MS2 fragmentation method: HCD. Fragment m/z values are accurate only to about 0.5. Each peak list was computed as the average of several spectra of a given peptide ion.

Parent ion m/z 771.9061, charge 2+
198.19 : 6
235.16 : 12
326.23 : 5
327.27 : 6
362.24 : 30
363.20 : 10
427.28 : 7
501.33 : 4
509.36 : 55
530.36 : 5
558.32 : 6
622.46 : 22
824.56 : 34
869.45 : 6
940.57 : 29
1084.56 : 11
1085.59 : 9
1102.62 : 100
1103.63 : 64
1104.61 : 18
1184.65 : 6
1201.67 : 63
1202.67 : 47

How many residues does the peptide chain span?
It contains 13 residues.

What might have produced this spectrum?
DLIVYDTTLFQSK (confident)

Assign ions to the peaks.
362.24  y3
509.36  y4
622.46  y5
824.56  y7
1102.62  y9
1201.67  y10
1084.56  y9-H2O
1184.65  y10-NH3
363.20  y3 13C
1103.63  y9 13C
1202.67  y10 13C

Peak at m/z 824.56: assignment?
At m/z 824.56 the ion is y7, which denotes the last 7 residues (TTLFQSK), charge 1+.

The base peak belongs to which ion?
Ion: y9. m/z: 1102.62. Corresponds to the last 9 residues (YDTTLFQSK), charge 1+.

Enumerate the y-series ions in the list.
y3, y4, y5, y7, y9 and y10.